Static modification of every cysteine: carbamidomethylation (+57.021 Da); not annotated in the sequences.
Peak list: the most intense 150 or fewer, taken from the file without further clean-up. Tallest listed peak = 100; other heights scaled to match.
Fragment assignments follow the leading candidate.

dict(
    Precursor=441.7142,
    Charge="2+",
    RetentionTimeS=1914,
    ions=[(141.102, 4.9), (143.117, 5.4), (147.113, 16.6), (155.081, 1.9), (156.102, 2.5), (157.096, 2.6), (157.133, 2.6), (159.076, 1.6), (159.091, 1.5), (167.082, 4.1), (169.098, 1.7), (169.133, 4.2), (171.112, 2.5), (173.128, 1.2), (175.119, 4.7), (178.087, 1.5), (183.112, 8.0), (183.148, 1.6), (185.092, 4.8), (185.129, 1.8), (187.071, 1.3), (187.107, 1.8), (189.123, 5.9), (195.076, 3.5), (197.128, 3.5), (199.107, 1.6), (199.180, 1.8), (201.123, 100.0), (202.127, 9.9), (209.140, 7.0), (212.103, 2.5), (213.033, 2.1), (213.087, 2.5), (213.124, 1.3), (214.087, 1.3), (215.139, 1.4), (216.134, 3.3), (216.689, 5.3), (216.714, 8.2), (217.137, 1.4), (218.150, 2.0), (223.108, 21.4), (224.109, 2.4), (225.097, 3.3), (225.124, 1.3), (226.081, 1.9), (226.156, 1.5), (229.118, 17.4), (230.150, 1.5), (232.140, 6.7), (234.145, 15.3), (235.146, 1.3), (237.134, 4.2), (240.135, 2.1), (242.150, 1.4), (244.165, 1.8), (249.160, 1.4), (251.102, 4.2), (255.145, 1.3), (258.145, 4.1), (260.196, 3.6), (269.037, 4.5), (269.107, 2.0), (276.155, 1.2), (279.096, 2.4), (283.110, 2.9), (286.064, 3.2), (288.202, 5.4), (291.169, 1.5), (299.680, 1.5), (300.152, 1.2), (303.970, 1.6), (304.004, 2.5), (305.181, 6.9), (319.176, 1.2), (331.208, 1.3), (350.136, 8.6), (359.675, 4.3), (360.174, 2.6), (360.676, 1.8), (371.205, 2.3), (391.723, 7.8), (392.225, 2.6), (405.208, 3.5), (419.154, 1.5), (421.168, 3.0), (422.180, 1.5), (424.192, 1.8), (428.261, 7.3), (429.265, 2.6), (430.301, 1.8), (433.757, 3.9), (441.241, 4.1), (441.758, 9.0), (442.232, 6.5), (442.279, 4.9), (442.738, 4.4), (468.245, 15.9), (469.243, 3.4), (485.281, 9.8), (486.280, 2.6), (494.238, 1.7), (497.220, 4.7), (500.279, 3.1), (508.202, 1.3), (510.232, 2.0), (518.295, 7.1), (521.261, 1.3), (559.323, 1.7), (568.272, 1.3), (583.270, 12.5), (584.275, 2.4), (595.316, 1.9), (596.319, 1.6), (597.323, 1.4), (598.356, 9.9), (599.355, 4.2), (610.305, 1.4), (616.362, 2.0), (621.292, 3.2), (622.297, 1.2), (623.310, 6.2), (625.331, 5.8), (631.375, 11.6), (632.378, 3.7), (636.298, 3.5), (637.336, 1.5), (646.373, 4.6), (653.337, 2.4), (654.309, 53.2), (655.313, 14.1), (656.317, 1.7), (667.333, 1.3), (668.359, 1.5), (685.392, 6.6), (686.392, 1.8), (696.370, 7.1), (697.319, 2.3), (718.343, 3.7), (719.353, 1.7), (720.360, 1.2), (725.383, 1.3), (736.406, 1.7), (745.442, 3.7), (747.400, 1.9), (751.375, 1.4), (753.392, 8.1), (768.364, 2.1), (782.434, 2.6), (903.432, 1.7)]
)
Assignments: y1 (147.113); y2 (234.145); y3 (305.181); y4 (468.245); y5 (583.270); y6 (654.309); b2 (229.118); b3 (300.152); y2-H2O (216.134); y6-H2O (636.298); a2 (201.123); LA-CO internal (157.133); AS internal (159.076); LA internal (185.129); AD internal (187.071); DY-CO internal (251.102); DY internal (279.096); ADY internal (350.136); a2 13C (202.127); y2 13C (235.146); y5 13C (584.275); y6 13C (655.313); y6 13C2 (656.317)
Possible peptides:
  DLADYASK, confident, 99%
PTMs: none
Molecular formula: C38H59N9O15
Calculated mass: 881.4131 Da
Precursor mass error: +0.9 ppm
Matched intensity: 41%
Bond coverage: 6 of 7
From protein: Ubiquitin conjugation factor E4 A (UBE4A, A5PKG6)
Location: 767-774
Protein's organism: Bos taurus
Observed mass: 881.414 Da

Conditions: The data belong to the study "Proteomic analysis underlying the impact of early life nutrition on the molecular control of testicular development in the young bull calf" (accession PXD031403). Species: Bos taurus. Sample details: material: testes parenchyma. The protease used was trypsin. Tandem mass spectra were obtained on Q Exactive by means of HCD fragmentation.